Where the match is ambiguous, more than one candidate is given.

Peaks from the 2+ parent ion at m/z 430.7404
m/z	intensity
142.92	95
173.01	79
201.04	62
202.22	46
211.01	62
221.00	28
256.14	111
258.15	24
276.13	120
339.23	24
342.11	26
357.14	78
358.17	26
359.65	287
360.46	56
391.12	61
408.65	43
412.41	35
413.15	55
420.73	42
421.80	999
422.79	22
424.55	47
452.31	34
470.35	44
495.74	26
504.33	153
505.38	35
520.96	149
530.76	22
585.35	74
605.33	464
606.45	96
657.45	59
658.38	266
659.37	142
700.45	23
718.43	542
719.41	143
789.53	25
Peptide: (+42.01)-VSKDLEK
Probability: 80%
Could also be: (+42.01)-VSKLDEK - 10%
These differ by one swap of neighbours.
Measured neutral mass: 859.466 Da
Labelled peaks (top candidate): a2 = 201.04, y2-H2O = 258.15, y2 = 276.13, b3-H2O = 339.23, b3 = 357.14, b3 iso1 = 358.17, precursor-H2O++ = 421.80, y4 = 504.33, y4 iso1 = 505.38, b5 = 585.35, y6 = 719.41

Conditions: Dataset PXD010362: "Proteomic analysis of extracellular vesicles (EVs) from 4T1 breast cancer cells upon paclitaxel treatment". Sampled organism(s): Mus musculus. The instrument used was LTQ Orbitrap Elite. Fragment m/z values are accurate only to about 0.5.